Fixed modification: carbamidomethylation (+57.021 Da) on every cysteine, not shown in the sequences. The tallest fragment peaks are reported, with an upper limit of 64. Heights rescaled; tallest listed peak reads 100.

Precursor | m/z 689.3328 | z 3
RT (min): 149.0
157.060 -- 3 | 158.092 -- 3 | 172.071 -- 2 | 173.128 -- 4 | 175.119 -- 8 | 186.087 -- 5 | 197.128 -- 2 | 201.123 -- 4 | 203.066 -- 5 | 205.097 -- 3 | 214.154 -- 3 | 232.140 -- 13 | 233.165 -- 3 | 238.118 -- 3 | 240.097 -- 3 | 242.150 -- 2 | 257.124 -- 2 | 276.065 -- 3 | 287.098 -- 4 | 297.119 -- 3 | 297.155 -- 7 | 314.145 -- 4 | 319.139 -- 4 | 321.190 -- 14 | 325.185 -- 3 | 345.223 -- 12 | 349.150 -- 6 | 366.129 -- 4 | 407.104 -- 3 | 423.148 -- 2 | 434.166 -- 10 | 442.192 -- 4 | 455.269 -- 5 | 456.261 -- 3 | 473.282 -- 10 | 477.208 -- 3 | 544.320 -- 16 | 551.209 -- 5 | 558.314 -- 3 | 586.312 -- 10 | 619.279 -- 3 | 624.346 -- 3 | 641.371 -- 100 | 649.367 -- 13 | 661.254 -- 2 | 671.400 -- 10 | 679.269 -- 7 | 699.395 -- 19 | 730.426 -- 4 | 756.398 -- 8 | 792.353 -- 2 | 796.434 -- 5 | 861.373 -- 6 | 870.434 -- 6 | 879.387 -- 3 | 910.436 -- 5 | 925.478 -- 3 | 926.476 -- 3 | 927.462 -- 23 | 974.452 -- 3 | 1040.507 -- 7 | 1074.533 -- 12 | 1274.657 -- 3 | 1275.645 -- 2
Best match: SDYGQQLSLFGNDPAQIGR (confidence 0.99)
Modified residues: none | Monoisotopic mass: 2064.9865 Da | Share of listed intensity explained: 74% | Cleavages seen: 17 of 18 | Protein match: Probable glyceraldehyde-3-phosphate dehydrogenase (PA2323, Q9I1F5) | Species: Pseudomonas aeruginosa | Neutral mass: 2064.977 Da
Ions assigned:
175.119 → y1
232.140 → y2
345.223 → y3
473.282 → y4
544.320 → y5
641.371 → y6
321.190 → y6++
756.398 → y7
870.434 → y8
927.462 → y9
1074.533 → y10
1274.657 → y12
203.066 → b2
366.129 → b3
423.148 → b4
551.209 → b5
679.269 → b6
792.353 → b7
879.387 → b8
158.092 → y1-NH3
624.346 → y6-NH3
910.436 → y9-NH3
661.254 → b6-H2O
861.373 → b8-H2O
974.452 → b9-H2O
172.071 → internal GN
173.128 → internal LS-CO
186.087 → internal GQ
201.123 → internal LS
205.097 → internal FG
214.154 → internal QL-CO
242.150 → internal QL
257.124 → internal QQ
287.098 → internal GND
297.155 → internal PAQ
314.145 → internal GQQ
319.139 → internal FGN
349.150 → internal YGQ
434.166 → internal FGND
477.208 → internal YGQQ
Another precursor seems to contribute: RGVAAMLPTQDEFPYTIR (3+, m/z 689.02): b5 455.269, b6 586.312, y5 649.367, b7 699.395, y6 796.434, y7 925.478, y8 1040.507

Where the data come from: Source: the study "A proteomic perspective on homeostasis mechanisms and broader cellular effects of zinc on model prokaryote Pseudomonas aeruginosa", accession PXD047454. The specimen is from Pseudomonas aeruginosa PAO1. Sample details: material: cells; medium: M9 minimal medium; time: 16 h (mid-log phase). Enzymatic digestion was performed using trypsin. The data come from Q Exactive.